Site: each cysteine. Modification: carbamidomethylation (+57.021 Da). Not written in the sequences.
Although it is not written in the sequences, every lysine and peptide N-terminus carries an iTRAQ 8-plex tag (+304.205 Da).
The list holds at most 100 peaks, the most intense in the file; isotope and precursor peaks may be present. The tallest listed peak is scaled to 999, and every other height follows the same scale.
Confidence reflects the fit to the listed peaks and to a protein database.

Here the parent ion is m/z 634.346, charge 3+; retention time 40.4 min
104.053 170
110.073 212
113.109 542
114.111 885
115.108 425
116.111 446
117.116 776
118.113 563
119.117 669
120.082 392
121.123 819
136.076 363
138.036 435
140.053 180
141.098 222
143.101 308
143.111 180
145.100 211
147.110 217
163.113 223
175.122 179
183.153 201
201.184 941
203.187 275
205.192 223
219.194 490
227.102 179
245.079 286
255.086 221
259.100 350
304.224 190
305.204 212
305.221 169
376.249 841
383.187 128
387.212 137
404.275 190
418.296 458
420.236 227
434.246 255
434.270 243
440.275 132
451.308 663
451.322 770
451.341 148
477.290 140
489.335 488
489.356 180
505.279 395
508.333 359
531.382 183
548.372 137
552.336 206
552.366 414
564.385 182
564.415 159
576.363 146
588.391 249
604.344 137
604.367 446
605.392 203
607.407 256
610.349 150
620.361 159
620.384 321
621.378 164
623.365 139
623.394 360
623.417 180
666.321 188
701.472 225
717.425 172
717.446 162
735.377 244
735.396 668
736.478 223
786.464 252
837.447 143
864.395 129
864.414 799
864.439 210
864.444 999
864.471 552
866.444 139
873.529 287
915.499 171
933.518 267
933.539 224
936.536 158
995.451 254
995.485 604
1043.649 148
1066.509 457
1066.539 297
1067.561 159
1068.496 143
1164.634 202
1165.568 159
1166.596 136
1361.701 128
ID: ALMDEMAVIATK
Reliability: very strong
Modified residues: only the fixed ones; Chemical formula: C69[13C]14H145N19[15N]2O24S2; Bonds covered: 11 of 11; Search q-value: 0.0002; Measured neutral mass: 1900.016 Da; Stretches of unproven order: none
Marked peaks: {"451.322": "y1", "552.366": "y2", "623.394": "y3", "736.478": "y4", "376.249": "b1", "489.335": "b2", "620.384": "b3", "735.396": "b4", "864.444": "b5", "995.485": "b6", "1066.509": "b7", "1165.568": "b8", "605.392": "y3-H2O", "104.053": "imm. M", "113.109": "tag reporter", "114.111": "tag reporter", "115.108": "tag reporter", "116.111": "tag reporter", "117.116": "tag reporter", "118.113": "tag reporter", "119.117": "tag reporter"}

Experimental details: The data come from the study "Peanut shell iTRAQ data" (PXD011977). The sample material stems from Arachis hypogaea. Experimental condition: run type: fraction series; material: shell; extract: high-pH reversed-phase peptide fraction; itraq channels: mixed treatment conditions. The peptides come from proteins digested with trypsin. Instrument of acquisition: TripleTOF 5600.